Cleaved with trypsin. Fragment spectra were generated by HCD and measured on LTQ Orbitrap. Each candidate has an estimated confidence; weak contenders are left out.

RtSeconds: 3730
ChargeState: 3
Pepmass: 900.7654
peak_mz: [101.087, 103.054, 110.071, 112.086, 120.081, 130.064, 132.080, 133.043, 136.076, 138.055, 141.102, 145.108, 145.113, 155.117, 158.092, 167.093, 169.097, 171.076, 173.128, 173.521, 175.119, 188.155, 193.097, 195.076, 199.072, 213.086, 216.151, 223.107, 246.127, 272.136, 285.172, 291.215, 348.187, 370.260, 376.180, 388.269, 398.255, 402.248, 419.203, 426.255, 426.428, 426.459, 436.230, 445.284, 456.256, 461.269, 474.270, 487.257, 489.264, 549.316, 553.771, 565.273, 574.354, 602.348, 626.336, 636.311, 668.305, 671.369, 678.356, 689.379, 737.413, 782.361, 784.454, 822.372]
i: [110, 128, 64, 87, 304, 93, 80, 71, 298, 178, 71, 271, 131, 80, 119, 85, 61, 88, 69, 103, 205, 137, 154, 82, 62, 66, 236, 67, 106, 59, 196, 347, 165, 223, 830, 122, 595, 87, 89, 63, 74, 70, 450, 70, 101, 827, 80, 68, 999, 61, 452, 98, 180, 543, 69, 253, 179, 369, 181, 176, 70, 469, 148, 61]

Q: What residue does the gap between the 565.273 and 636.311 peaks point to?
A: The spacing comes out at 71.038. That corresponds to alanine (A), residue mass 71.037.

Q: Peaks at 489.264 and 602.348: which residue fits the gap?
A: Difference 113.084, in line with leucine or isoleucine (L/I) (residue mass 113.084).

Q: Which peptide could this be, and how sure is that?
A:
  (itraq4)-AC(cam)LISLGYDVENDRQGEAEFNR	0.99

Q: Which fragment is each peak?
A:
mz,ion
112.09,Imm-R-NH3
120.08,Imm-F
133.04,Imm-C(cam)
136.08,Imm-Y
145.11,intact tag
158.09,y1-NH3+
175.12,y1+
188.16,a1+
272.14,y2-NH3+
376.18,b2+
419.20,y3-NH3+
436.23,y3+
461.27,a3+
489.26,b3+
553.77,y9++
565.27,y4+
574.35,a4+
602.35,b4+
636.31,y5+
668.31,y11++
671.37,b5-H2O+
689.38,b5+
782.36,y13++
784.45,b6-H2O+
822.37,y7+

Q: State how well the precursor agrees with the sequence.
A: m/z calculated: 900.7650. Resulting error: +0.5 ppm.

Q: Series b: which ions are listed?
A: b2, b3, b4 and b5.